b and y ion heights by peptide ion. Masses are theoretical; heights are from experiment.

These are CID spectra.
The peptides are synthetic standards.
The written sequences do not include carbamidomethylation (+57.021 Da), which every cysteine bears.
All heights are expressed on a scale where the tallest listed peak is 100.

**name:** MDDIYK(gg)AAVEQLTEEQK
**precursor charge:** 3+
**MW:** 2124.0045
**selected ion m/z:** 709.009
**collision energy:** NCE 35
n | m/z | Rel. Int. | annotation
1 | 247.075 | 7 | b2
2 | 275.171 | 5 | y2
3 | 362.102 | 20 | b3
4 | 374.198 | 4 | y6^2
5 | 404.214 | 15 | y3
6 | 438.227 | 3 | y7^2
7 | 440.697 | 2 | b6^2
8 | 475.186 | 19 | b4
9 | 476.216 | 6 | b7^2
10 | 502.748 | 7 | y8^2
11 | 511.734 | 6 | b8^2
12 | 533.257 | 40 | y4
13 | 552.283 | 10 | y9^2
14 | 561.268 | 16 | b9^2
15 | 587.801 | 9 | y10^2
16 | 623.320 | 16 | y11^2
17 | 625.790 | 14 | b10^2
18 | 634.304 | 86 | y5
19 | 638.249 | 21 | b5
20 | 689.819 | 80 | b11^2
21 | 744.389 | 21 | y12^2
22 | 746.361 | 36 | b12^2
23 | 747.388 | 42 | y6
24 | 796.885 | 32 | b13^2
25 | 825.920 | 100 | y13^2
26 | 861.406 | 26 | b14^2
27 | 875.447 | 26 | y7
28 | 880.387 | 14 | b6
29 | 882.462 | 18 | y14^2
30 | 925.927 | 13 | b15^2
31 | 939.976 | 16 | y15^2
32 | 951.424 | 11 | b7
33 | 989.957 | 18 | b16^2
34 | 997.489 | 29 | y16^2
35 | 1004.490 | 30 | y8
36 | 1022.461 | 16 | b8
37 | 1103.558 | 10 | y9
38 | 1121.530 | 18 | b9
39 | 1174.595 | 6 | y10
40 | 1245.632 | 3 | y11
41 | 1250.572 | 4 | b10
42 | 1378.631 | 2 | b11
43 | 1491.715 | 2 | b12

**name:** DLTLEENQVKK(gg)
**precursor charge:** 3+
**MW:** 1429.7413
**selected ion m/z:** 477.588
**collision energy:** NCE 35
n | m/z | Rel. Int. | annotation
1 | 229.118 | 17 | b2
2 | 261.156 | 3 | y1
3 | 308.692 | 2 | y4^2
4 | 330.166 | 11 | b3
5 | 365.714 | 4 | y5^2
6 | 389.251 | 6 | y2
7 | 430.235 | 9 | y6^2
8 | 443.250 | 5 | b4
9 | 488.319 | 7 | y3
10 | 494.757 | 29 | y7^2
11 | 551.299 | 36 | y8^2
12 | 572.293 | 3 | b5
13 | 601.822 | 100 | y9^2
14 | 616.378 | 2 | y4
15 | 658.364 | 9 | y10^2
16 | 730.421 | 1 | y5

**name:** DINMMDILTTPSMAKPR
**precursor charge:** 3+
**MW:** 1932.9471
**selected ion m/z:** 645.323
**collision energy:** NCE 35
n | m/z | Rel. Int. | annotation
1 | 229.118 | 5 | b2
2 | 343.161 | 5 | b3
3 | 393.718 | 2 | y7^2
4 | 444.242 | 4 | y8^2
5 | 474.202 | 3 | b4
6 | 494.766 | 7 | y9^2
7 | 551.308 | 8 | y10^2
8 | 605.242 | 2 | b5
9 | 607.850 | 5 | y11^2
10 | 665.363 | 17 | y12^2
11 | 730.884 | 35 | y13^2
12 | 796.404 | 20 | y14^2
13 | 853.425 | 100 | y15^2

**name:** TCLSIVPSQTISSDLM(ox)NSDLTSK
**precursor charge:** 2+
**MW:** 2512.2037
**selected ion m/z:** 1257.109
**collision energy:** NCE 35
n | m/z | Rel. Int. | annotation
1 | 448.277 | 1 | y4
2 | 462.202 | 1 | b4
3 | 563.304 | 1 | y5
4 | 575.286 | 2 | b5
5 | 650.336 | 1 | y6
6 | 657.298 | 4 | y12^2
7 | 674.354 | 8 | b6
8 | 764.378 | 2 | y7
9 | 858.439 | 1 | b8
10 | 911.414 | 4 | y8
11 | 920.436 | 8 | y17^2
12 | 969.970 | 11 | y18^2
13 | 986.498 | 2 | b9
14 | 1024.498 | 4 | y9
15 | 1026.512 | 2 | y19^2
16 | 1070.028 | 3 | y20^2
17 | 1087.545 | 2 | b10
18 | 1126.570 | 4 | y21^2
19 | 1139.525 | 4 | y10
20 | 1200.629 | 5 | b11
21 | 1226.557 | 10 | y11
22 | 1313.589 | 22 | y12
23 | 1426.673 | 5 | y13
24 | 1489.720 | 2 | b14
25 | 1527.721 | 7 | y14
26 | 1602.804 | 2 | b15
27 | 1655.779 | 1 | y15
28 | 1742.811 | 2 | y16
29 | 1749.840 | 1 | b16
30 | 1839.864 | 100 | y17
31 | 1938.932 | 14 | y18

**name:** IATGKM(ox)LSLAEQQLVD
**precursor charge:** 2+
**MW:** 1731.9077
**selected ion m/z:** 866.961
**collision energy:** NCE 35
n | m/z | Rel. Int. | annotation
1 | 346.197 | 2 | y3
2 | 466.268 | 1 | b9^2
3 | 471.293 | 5 | b5
4 | 474.256 | 6 | y4
5 | 566.308 | 2 | b11^2
6 | 602.314 | 13 | y5
7 | 618.328 | 10 | b6
8 | 630.337 | 5 | b12^2
9 | 694.366 | 21 | b13^2
10 | 724.377 | 7 | y13^2
11 | 731.357 | 44 | y6
12 | 750.908 | 100 | b14^2
13 | 774.901 | 31 | y14^2
14 | 800.442 | 88 | b15^2
15 | 802.394 | 26 | y7
16 | 810.419 | 8 | y15^2
17 | 818.444 | 31 | b8
18 | 915.478 | 12 | y8
19 | 931.528 | 62 | b9
20 | 1002.510 | 56 | y9
21 | 1115.594 | 4 | y10
22 | 1131.608 | 26 | b11
23 | 1259.666 | 17 | b12
24 | 1262.630 | 3 | y11
25 | 1387.725 | 9 | b13
26 | 1447.746 | 1 | y13
27 | 1500.809 | 2 | b14

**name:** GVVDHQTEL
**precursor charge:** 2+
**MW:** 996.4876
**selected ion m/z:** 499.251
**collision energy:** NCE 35
n | m/z | Rel. Int. | annotation
1 | 157.097 | 9 | b2
2 | 256.166 | 10 | b3
3 | 261.145 | 3 | y2
4 | 362.192 | 2 | y3
5 | 369.182 | 2 | b7^2
6 | 371.193 | 3 | b4
7 | 421.206 | 100 | y7^2
8 | 433.704 | 40 | b8^2
9 | 470.740 | 3 | y8^2
10 | 490.251 | 74 | y4
11 | 508.251 | 3 | b5
12 | 627.310 | 3 | y5
13 | 636.310 | 3 | b6
14 | 737.358 | 15 | b7
15 | 742.337 | 43 | y6
16 | 841.405 | 43 | y7
17 | 866.400 | 37 | b8

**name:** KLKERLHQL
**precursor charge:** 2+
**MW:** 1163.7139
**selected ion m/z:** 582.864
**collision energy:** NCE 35
n | m/z | Rel. Int. | annotation
1 | 242.186 | 28 | b2
2 | 260.160 | 7 | y2
3 | 370.281 | 1 | b3
4 | 397.219 | 15 | y3
5 | 398.227 | 2 | y6^2
6 | 453.288 | 27 | b7^2
7 | 462.275 | 33 | y7^2
8 | 499.324 | 5 | b4
9 | 510.303 | 10 | y4
10 | 517.317 | 100 | b8^2
11 | 518.817 | 48 | y8^2
12 | 655.425 | 6 | b5
13 | 666.405 | 13 | y5
14 | 768.509 | 14 | b6
15 | 795.447 | 18 | y6
16 | 905.568 | 35 | b7
17 | 923.542 | 31 | y7
18 | 1036.626 | 8 | y8

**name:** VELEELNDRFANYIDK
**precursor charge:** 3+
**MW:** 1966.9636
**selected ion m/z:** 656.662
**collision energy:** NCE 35
n | m/z | Rel. Int. | annotation
1 | 229.118 | 7 | b2
2 | 342.202 | 1 | b3
3 | 628.307 | 3 | y10^2
4 | 684.849 | 5 | y11^2
5 | 749.370 | 10 | y12^2
6 | 813.892 | 19 | y13^2
7 | 870.436 | 100 | y7
8 | 934.955 | 10 | y15^2

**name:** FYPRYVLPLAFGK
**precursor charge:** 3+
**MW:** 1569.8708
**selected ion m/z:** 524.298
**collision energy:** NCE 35
n | m/z | Rel. Int. | annotation
1 | 282.650 | 19 | b4^2
2 | 311.139 | 11 | b2
3 | 316.692 | 17 | y6^2
4 | 373.234 | 3 | y7^2
5 | 413.716 | 7 | b6^2
6 | 422.240 | 2 | y4
7 | 470.258 | 22 | b7^2
8 | 535.324 | 1 | y5
9 | 630.877 | 100 | y11^2
10 | 632.377 | 40 | y6
11 | 712.890 | 1 | b12^2
12 | 745.461 | 4 | y7
13 | 826.425 | 2 | b6
14 | 939.509 | 6 | b7

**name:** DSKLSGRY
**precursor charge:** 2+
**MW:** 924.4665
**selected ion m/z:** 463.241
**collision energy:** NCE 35
n | m/z | Rel. Int. | annotation
1 | 182.081 | 1 | y1
2 | 331.161 | 5 | b3
3 | 362.211 | 33 | y6^2
4 | 372.704 | 8 | b7^2
5 | 395.204 | 10 | y3
6 | 405.727 | 100 | y7^2
7 | 444.245 | 15 | b4
8 | 482.236 | 59 | y4
9 | 531.277 | 2 | b5
10 | 595.320 | 72 | y5
11 | 723.415 | 3 | y6

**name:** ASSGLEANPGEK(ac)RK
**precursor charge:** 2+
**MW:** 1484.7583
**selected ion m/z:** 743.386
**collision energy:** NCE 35
n | m/z | Rel. Int. | annotation
1 | 303.214 | 3 | y2
2 | 416.214 | 3 | b5
3 | 435.743 | 1 | y7^2
4 | 471.262 | 4 | y8^2
5 | 473.319 | 20 | y3
6 | 535.783 | 8 | y9^2
7 | 545.257 | 6 | b6
8 | 592.283 | 5 | b12^2
9 | 602.362 | 4 | y4
10 | 616.294 | 6 | b7
11 | 620.836 | 16 | y11^2
12 | 659.383 | 8 | y5
13 | 664.352 | 46 | y12^2
14 | 670.334 | 2 | b13^2
15 | 707.868 | 10 | y13^2
16 | 730.337 | 9 | b8
17 | 756.436 | 100 | y6
18 | 827.389 | 1 | b9
19 | 870.479 | 45 | y7
20 | 884.411 | 1 | b10
21 | 941.516 | 54 | y8
22 | 1013.453 | 5 | b11
23 | 1070.559 | 31 | y9
24 | 1183.643 | 3 | y10
25 | 1240.664 | 2 | y11
26 | 1327.696 | 1 | y12
27 | 1339.660 | 3 | b13

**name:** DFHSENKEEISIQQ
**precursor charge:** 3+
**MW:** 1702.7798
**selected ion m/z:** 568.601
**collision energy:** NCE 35
n | m/z | Rel. Int. | annotation
1 | 275.135 | 6 | y2
2 | 388.219 | 2 | y3
3 | 475.251 | 12 | y4
4 | 494.212 | 2 | b8^2
5 | 558.733 | 7 | b9^2
6 | 588.335 | 1 | y5
7 | 615.275 | 29 | b10^2
8 | 616.236 | 28 | b5
9 | 658.791 | 12 | b11^2
10 | 715.333 | 30 | b12^2
11 | 730.279 | 1 | b6
12 | 779.363 | 100 | b13^2